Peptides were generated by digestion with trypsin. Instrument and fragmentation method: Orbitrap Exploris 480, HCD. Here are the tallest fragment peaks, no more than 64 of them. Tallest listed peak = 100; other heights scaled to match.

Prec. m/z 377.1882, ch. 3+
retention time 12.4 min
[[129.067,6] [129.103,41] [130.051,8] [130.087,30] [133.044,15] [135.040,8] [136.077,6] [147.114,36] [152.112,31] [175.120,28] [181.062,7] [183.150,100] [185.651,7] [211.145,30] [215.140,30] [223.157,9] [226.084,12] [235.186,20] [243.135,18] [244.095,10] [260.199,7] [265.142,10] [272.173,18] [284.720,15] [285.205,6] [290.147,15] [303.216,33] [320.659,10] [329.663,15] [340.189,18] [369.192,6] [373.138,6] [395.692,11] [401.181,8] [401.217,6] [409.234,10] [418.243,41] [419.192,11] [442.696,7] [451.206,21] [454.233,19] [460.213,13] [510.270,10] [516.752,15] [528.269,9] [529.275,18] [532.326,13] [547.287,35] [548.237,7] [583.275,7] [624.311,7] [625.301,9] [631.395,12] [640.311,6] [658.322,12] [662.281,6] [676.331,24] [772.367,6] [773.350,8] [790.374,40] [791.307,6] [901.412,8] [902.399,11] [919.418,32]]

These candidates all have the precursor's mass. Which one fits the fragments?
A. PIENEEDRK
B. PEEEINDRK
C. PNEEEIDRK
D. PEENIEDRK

Pick A, PIENEEDRK.

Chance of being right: 0.99
Explained peaks: 129.10: y1-18, 130.09: y1-17, 147.11: y1, 152.11: y2(2+), 183.15: a2, 211.15: b2, 215.14: internal IE-28, 226.08: internal EN-18, 243.14: internal IE, 244.10: internal EN, 265.14: y4-18(2+), 285.21: y2-18, 303.22: y2, 329.66: y5-18(2+), 340.19: b3, 373.14: internal ENE, 395.69: y6(2+), 401.18: internal EDR, 401.22: y3-17, 418.24: y3, 451.21: y7-18(2+), 454.23: b4, 460.21: y7(2+), 516.75: y8(2+), 529.28: y4-18, 547.29: y4, 583.28: b5, 658.32: y5-18, 676.33: y5, 772.37: y6-18, 773.35: y6-17, 790.37: y6, 901.41: y7-18, 902.40: y7-17, 919.42: y7